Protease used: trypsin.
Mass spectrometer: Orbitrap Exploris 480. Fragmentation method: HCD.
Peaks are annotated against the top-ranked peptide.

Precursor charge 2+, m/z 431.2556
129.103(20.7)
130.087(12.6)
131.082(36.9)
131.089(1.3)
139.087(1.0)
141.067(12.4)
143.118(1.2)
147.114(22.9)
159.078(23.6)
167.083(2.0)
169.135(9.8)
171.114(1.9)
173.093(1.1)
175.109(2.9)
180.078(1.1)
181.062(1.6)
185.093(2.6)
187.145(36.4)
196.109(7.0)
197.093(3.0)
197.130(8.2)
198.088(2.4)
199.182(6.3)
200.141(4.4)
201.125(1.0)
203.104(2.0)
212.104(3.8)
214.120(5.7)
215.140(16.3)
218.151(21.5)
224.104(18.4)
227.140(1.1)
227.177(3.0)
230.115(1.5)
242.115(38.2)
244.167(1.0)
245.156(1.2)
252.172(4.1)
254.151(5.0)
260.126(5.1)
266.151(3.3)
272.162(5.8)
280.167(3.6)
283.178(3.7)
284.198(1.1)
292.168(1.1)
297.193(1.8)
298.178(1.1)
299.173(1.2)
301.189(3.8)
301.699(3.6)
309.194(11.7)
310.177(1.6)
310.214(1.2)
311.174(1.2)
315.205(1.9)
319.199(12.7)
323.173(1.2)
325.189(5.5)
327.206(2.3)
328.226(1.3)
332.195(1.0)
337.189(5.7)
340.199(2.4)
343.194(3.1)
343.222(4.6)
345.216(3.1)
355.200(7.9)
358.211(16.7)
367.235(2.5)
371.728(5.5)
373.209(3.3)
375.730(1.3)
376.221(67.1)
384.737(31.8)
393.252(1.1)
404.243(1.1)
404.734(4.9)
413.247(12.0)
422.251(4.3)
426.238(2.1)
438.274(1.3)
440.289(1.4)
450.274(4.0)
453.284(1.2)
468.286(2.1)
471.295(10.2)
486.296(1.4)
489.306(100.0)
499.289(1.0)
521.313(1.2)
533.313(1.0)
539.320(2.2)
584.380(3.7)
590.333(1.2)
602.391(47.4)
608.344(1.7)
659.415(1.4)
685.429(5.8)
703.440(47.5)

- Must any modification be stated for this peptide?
  Negative.

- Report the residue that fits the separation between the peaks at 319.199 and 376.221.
  The residue mass of glycine (G) is 57.021, which matches the gap of 57.022.

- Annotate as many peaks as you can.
  489.306,y5+
376.221,y4+
703.440,y7+
602.391,y6+
242.115,b3-H2O+
131.082,a2+
187.145,internal TL-CO
159.078,b2+
147.114,y1+
218.151,y2+
129.103,y1-H2O+
358.211,y4-H2O+
215.140,internal TL
319.199,y3+
130.087,y1-NH3+
141.067,b2-H2O+
471.295,y5-H2O+
197.130,internal TL-H2O
355.200,b4-H2O+
199.182,internal LI-CO
272.162,internal IGT
685.429,y7-H2O+
260.126,b3+
254.151,internal IGT-H2O
343.222,y7-H2O++
200.141,y2-H2O+
422.251,p-H2O++
212.104,internal GTA-H2O
301.189,y3-H2O+
584.380,y6-H2O+
301.699,y6++
373.209,b4+
345.216,a4+
227.177,internal LI
175.109,internal TT-CO
185.093,internal TT-H2O
468.286,b5-H2O+
203.104,internal TT
171.114,internal IG
230.115,internal GTA
486.296,b5+
328.226,internal TLI
131.089,y1-NH3+ isotope
245.156,y5++
143.118,internal IG-CO
310.214,internal TLI-H2O
284.198,internal LIG
173.093,internal TA
201.125,y2-NH3+

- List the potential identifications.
  GTTLIGTAK (0.99)

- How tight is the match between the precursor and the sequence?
  The deviation from the calculated m/z of 431.2556 is -0.1 ppm.

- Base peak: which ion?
  Peak m/z 489.306 -> y5+: the last 5 residues (IGTAK), charge 1+.

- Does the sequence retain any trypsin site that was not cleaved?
  Zero.

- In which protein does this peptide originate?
  Perilipin-4-like isoform X1 (LOC113502218, A0A7E5WFK9), residues 319 to 327.